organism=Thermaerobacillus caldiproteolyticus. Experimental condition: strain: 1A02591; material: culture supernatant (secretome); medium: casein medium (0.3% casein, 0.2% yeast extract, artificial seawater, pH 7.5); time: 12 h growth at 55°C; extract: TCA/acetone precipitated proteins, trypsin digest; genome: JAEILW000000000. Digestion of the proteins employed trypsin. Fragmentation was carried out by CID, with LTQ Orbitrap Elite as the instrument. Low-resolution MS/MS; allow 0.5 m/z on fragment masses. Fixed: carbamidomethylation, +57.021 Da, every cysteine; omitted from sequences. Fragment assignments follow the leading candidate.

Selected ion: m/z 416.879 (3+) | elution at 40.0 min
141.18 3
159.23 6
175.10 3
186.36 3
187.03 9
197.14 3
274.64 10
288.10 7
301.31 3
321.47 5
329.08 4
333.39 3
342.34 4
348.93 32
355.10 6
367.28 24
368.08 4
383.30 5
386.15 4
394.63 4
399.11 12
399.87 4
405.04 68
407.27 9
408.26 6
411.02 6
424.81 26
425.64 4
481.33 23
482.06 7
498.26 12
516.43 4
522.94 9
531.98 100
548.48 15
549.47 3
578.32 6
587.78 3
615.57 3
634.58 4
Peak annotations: 531.98 [y9++], 424.81 [y7++], 367.28 [y6++], 481.33 [y8++], 548.48 [y4], 498.26 [b5-H2O], 274.64 [y4++], 187.03 [b2], 522.94 [y9-H2O++], 288.10 [b3], 175.10 [y1], 549.47 [y4 M+1]
Top candidate: GETLDGKPFER
Conf.: 99%
Other possibilities: none found
PTMs: none | Monoisotopic mass: 1247.6146 Da | Matched intensity: 52% | Cleavages seen: 6 of 10 | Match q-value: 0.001 | Protein match: Triacylglycerol esterase/lipase EstA (Alpha/beta hydrolase family) (HNR31_000822, A0A7V9Z4R9) | Taxon: Thermaerobacillus caldiproteolyticus | Measured neutral mass: 1247.615 Da | Order taken from the database: G1-E2, G6-K7, P8-E10